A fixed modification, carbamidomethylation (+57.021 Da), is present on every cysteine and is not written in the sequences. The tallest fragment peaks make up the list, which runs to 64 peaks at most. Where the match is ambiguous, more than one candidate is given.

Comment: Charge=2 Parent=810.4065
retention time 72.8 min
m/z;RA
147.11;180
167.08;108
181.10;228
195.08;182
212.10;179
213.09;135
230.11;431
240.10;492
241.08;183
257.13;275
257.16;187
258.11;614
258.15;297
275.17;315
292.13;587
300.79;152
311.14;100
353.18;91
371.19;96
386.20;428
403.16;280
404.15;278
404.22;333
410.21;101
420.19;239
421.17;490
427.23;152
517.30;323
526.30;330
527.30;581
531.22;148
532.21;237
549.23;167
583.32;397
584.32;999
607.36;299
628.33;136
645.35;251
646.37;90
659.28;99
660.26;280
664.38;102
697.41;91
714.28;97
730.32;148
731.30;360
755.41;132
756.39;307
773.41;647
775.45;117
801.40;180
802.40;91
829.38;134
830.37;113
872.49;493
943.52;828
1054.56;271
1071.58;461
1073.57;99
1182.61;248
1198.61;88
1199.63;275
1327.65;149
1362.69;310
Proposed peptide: QEYQQAVQQLEQK (confidence 99%)
Formula: C69H110N20O25
Precursor error: +2.1 ppm
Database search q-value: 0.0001
Species: Rattus norvegicus
Measured neutral mass: 1618.798 Da
Labelled peaks:
147.11,y1
230.11,a2
240.10,b2-H2O
241.08,b2-NH3
257.13,internal QQ
257.16,y2-H2O
258.11,b2
258.15,y2-NH3
275.17,y2
292.13,internal YQ
353.18,internal QLE-H2O
371.19,internal QLE
386.20,y3-H2O
403.16,b3-H2O
404.15,b3-NH3
404.22,y3
420.19,internal YQQ
421.17,b3
427.23,internal QQAV
517.30,y4
531.22,b4-H2O
532.21,b4-NH3
549.23,b4
628.33,y5-NH3
645.35,y5
659.28,b5-H2O
660.26,b5-NH3
730.32,b6-H2O
731.30,b6-NH3
755.41,y6-H2O
756.39,y6-NH3
773.41,y6
801.40,precursor-H2O²⁺
829.38,b7-H2O
830.37,b7-NH3
872.49,y7
943.52,y8
1054.56,y9-NH3
1071.58,y9
1182.61,y10-NH3
1198.61,b10-H2O
1199.63,y10
1327.65,b11-H2O
1362.69,y11

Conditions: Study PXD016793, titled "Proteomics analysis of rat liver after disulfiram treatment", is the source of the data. Origin (species): Rattus norvegicus. Sample conditions: strain: Sprague-Dawley; material: liver; treatment: none (standard diet alone); dose: 0 mg/kg body weight; medium: standard diet; time: 12 weeks. Peptides were generated by digestion with trypsin. Spectra were recorded on Q Exactive using HCD fragmentation.